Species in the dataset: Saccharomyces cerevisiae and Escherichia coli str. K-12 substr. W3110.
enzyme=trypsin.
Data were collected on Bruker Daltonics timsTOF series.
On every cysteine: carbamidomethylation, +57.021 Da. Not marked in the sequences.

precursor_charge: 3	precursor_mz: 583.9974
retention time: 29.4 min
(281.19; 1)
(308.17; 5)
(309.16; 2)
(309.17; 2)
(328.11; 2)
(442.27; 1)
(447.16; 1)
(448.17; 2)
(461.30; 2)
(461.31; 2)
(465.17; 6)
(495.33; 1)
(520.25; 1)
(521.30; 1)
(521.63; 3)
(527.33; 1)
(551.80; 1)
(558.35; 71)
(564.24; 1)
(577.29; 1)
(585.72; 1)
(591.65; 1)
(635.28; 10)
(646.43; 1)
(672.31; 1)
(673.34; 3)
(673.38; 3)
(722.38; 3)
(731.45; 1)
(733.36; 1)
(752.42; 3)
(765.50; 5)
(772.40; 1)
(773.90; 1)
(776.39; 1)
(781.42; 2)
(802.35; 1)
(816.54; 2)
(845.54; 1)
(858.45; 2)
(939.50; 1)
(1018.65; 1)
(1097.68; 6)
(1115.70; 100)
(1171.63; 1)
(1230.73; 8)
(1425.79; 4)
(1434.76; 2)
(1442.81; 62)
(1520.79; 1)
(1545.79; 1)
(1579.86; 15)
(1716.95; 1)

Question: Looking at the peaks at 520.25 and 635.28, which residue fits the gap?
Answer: gap=115.03; residue=aspartate (D); residue mass=115.03

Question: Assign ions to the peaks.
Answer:
mz,ion
1115.70,y10
558.35,y10++
1442.81,y13
1579.86,y14
635.28,b6
1230.73,y11
465.17,int HPDD
765.50,y7
308.17,b3
1425.79,y13-NH3
673.38,y12++
781.42,y14-H2O++
461.30,y8++
442.27,y4
520.25,b5
1018.65,y9

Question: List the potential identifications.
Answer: AVHPDDPPRPILGLPR
Conf.: 0.99

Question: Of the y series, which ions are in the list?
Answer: y4, y7, y8, y9, y10, y11, y12, y13 and y14.

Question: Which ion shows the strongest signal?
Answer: The signal at m/z 1115.70 corresponds to y10, namely the last 10 residues (PPRPILGLPR), charge 1+.

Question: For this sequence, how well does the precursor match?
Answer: The expected m/z is 583.9968, making the error +1.0 ppm.

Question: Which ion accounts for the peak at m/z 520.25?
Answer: That's b5 at m/z 520.25, in other words the first 5 residues (AVHPD), charge 1+.